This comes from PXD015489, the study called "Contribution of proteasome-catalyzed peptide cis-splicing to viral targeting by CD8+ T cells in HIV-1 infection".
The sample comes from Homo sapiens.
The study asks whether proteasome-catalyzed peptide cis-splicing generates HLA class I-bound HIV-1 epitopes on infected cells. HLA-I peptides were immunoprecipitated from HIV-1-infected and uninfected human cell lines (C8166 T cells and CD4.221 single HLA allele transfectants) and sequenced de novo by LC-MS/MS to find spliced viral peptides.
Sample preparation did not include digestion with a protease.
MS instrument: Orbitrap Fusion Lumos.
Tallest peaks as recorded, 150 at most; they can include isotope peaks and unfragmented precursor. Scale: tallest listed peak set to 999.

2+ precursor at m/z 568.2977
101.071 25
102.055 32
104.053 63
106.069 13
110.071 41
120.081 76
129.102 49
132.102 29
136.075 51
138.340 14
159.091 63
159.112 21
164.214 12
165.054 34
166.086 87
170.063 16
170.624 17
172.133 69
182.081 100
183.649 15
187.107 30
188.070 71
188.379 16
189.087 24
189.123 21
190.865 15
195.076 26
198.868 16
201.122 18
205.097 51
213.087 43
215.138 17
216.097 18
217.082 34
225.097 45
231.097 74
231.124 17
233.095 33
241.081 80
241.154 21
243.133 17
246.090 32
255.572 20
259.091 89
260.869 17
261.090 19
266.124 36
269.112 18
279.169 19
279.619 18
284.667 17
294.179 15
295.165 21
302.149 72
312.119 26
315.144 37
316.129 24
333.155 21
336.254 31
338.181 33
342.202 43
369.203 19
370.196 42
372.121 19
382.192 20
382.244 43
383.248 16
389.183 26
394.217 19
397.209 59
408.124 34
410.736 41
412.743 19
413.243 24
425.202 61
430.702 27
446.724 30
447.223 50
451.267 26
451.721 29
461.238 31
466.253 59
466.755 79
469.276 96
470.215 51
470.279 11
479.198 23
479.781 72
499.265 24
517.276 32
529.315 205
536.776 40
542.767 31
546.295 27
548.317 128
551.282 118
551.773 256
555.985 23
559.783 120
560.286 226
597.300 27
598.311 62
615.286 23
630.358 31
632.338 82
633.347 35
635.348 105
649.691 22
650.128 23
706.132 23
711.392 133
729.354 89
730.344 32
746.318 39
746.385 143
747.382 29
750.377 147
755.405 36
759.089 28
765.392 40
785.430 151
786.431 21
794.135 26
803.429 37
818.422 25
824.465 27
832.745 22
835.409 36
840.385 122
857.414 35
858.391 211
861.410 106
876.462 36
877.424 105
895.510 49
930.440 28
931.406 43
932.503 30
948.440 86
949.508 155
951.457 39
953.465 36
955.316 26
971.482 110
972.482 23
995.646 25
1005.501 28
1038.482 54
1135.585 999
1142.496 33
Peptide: (pyro)-QEALLKHQW
Probability: 0.90
Close rivals: nothing close
PTMs: cyclisation to pyroglutamate on the N-terminus | Monoisotopic mass: 1134.5822 Da | Error: -1.2 ppm | Share of listed intensity explained: 27% | Backbone bonds with an ion: 7 of 8 | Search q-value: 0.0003 | Taxon: Homo sapiens | Observed mass: 1134.581 Da | Residues whose order the peaks leave open: Q1-E2
Matched peaks:
m/z 1135.59: parent
m/z 785.43: b7-H2O
m/z 711.39: y5
m/z 559.78: parent-NH3^2+
m/z 241.08: b2
m/z 159.09: immonium W
m/z 598.31: y4
m/z 425.20: b4
m/z 397.21: a4
m/z 466.25: b8^2+
m/z 470.22: y3
m/z 205.10: y1
m/z 895.51: y7
m/z 213.09: a2
m/z 110.07: immonium H
m/z 315.14: y2-H2O
m/z 102.06: immonium E
m/z 312.12: b3
m/z 101.07: immonium Q
m/z 316.13: y2-NH3
m/z 333.16: y2
m/z 786.43: b7-H2O M+1
m/z 412.74: y6^2+